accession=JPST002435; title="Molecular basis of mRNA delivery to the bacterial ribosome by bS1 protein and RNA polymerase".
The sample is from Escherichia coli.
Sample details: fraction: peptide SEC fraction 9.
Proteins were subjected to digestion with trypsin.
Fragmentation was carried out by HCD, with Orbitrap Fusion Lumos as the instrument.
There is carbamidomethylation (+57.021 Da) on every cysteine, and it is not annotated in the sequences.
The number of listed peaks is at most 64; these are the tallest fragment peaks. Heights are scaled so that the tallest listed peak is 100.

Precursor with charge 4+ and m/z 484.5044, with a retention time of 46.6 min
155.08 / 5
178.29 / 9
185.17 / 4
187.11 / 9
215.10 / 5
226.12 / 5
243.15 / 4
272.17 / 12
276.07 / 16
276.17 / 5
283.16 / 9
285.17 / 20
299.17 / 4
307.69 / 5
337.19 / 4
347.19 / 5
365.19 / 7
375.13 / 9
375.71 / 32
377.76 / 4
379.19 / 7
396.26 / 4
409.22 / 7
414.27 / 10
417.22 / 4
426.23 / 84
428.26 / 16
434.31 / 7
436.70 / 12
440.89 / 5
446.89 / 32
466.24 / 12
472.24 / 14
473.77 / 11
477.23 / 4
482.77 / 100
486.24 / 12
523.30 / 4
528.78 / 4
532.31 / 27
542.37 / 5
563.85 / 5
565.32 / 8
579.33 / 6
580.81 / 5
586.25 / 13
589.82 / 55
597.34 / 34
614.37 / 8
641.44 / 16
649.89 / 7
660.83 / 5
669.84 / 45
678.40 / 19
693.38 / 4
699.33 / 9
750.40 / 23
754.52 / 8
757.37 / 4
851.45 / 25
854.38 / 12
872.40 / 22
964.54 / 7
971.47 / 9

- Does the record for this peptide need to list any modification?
  None to report.

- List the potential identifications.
  GGKGPSICDVLTGGAHGVPR
Posterior probability: 99%
Other possibilities: nothing close

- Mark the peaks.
  155.08  int(GP)
187.11  int(DV-CO)
215.10  int(DV)
226.12  b3-NH3
243.15  b3
272.17  y2
276.07  int(CD)
283.16  y5^2
299.17  b7^2
347.19  y7^2
375.13  int(CDV)
375.71  y8^2
379.19  b8^2
417.22  y9-H2O^2
426.23  y9^2
428.26  y4
436.70  b9^2
446.89  y13^3
466.24  b6-H2O
473.77  y10-H2O^2
477.23  b10-H2O^2
482.77  y10^2
486.24  b10^2
523.30  y11-H2O^2
532.31  y11^2
565.32  y5
579.33  b7-H2O
580.81  y12-H2O^2
589.82  y12^2
597.34  b7
660.83  y13-H2O^2
669.84  y13^2
693.38  y7
750.40  y8
757.37  b8
851.45  y9
872.40  b9
964.54  y10
971.47  b10

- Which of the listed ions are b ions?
  b3, b7, b8, b9 and b10.